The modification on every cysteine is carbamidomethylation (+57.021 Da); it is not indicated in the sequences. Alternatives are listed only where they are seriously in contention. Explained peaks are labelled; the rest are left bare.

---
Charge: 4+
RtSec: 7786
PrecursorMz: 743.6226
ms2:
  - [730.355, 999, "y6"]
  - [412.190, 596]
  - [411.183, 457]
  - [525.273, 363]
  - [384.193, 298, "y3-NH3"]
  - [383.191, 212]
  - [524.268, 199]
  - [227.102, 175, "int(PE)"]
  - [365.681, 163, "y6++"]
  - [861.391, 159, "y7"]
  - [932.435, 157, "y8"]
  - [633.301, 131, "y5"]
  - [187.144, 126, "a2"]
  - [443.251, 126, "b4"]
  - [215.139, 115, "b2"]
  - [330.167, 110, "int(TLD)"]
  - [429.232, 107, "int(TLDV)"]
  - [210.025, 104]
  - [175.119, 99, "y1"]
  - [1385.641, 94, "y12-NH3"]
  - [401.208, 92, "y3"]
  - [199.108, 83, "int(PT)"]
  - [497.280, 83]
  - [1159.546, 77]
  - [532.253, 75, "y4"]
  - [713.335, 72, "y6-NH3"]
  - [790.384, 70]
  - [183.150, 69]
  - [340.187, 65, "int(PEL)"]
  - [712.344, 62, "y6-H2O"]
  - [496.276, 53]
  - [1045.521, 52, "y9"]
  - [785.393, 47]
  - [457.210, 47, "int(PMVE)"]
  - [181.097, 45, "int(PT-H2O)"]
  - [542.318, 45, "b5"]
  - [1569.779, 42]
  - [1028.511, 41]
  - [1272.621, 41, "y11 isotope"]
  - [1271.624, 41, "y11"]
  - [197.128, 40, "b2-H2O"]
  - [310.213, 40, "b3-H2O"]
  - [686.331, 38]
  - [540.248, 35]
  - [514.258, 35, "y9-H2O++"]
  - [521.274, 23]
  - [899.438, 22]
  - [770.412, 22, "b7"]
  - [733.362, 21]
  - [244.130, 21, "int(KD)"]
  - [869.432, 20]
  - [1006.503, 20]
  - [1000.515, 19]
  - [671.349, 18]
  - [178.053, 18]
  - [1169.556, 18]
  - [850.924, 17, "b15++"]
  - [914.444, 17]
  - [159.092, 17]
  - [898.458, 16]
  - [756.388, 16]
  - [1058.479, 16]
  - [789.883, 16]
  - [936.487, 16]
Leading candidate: ITLDVPMVETLKDNMPELAMPTMPER
Confidence in the match: near certain, 99%
Next best: -
Modifications: none
Monoisotopic mass: 2970.4575 Da
Precursor mass error: +1.3 ppm
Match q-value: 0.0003
Taxon: Salmo salar

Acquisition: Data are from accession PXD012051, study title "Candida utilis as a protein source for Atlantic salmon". This sample is of Salmo salar origin. Digested with trypsin. Mass spectrometer used: Q Exactive.